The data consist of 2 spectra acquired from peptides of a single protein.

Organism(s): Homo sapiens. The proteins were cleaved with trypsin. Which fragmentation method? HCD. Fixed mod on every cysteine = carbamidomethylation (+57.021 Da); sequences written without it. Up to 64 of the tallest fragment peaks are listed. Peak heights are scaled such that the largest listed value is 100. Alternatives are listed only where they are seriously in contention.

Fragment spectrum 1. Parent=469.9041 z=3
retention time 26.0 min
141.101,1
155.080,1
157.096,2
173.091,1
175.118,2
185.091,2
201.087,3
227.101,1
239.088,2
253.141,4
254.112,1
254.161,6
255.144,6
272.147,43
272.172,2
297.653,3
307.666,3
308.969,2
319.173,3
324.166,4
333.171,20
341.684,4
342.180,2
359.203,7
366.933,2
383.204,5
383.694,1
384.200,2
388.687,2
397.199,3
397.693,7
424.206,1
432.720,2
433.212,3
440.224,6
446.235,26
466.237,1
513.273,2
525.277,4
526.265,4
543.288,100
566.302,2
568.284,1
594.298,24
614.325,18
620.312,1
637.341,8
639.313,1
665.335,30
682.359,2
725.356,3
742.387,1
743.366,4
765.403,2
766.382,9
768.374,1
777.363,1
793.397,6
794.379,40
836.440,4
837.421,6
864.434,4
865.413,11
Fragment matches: 155.080: internal GP | 157.096: internal PS-CO | 173.091: internal AQ[Deamidated]-CO | 175.118: y1 | 185.091: internal PS | 201.087: internal AQ[Deamidated] | 227.101: internal PE | 254.161: b2 | 255.144: y2-NH3 | 272.147: y5++ | 272.172: y2 | 297.653: b6++ | 307.666: y6++ | 324.166: b7-H2O++ | 333.171: b7++ | 342.180: y3-NH3 | 359.203: y3 | 383.204: b3 | 388.687: b8-H2O++ | 397.693: b8++ | 424.206: b9-H2O++ | 433.212: b9++ | 440.224: b4 | 446.235: y4 | 525.277: y5-H2O | 526.265: y5-NH3 | 543.288: y5 | 566.302: a6 | 594.298: b6 | 614.325: y6 | 637.341: a7 | 665.335: b7 | 725.356: y7-H2O | 743.366: y7 | 766.382: a8 | 794.379: b8 | 837.421: a9 | 865.413: b9
Suggested sequence: RPEGPGAQ[Deamidated]APSSPR, near certain

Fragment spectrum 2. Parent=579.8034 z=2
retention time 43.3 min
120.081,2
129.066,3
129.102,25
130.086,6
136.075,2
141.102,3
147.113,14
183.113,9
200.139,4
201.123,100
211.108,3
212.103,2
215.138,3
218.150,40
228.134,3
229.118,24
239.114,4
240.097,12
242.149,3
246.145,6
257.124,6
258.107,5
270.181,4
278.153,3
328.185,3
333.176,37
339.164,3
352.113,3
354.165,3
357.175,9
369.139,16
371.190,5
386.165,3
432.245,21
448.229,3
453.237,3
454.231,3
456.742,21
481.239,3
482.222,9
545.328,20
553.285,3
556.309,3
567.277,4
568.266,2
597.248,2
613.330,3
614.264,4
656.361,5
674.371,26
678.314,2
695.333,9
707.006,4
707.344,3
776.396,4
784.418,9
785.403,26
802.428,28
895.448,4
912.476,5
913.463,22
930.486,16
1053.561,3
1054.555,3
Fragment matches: 129.102: y1-H2O | 130.086: y1-NH3 | 147.113: y1 | 200.139: y2-H2O | 201.123: a2 | 211.108: b2-H2O | 218.150: y2 | 229.118: b2 | 242.149: internal LQ | 257.124: internal QQ | 258.107: internal QQ[Deamidated] | 328.185: internal LVD | 333.176: y3 | 339.164: b3-H2O | 357.175: b3 | 371.190: internal QQ[Deamidated]L | 386.165: internal QQQ[Deamidated] | 432.245: y4 | 456.742: y8-H2O++ | 545.328: y5 | 597.248: b5-NH3 | 656.361: y6-H2O | 674.371: y6 | 784.418: y7-H2O | 785.403: y7-NH3 | 802.428: y7 | 912.476: y8-H2O | 913.463: y8-NH3 | 930.486: y8
Suggested sequence: DLQQQ[Deamidated]LVDAK, near certain

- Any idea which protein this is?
  Alpha-taxilin (TXLNA, P40222).

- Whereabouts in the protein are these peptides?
  DLQQQLVDAK (331-340), RPEGPGAQAPSSPR (504-517).

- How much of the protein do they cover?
  The peptides include 24 of the 546 residues of the protein (4%).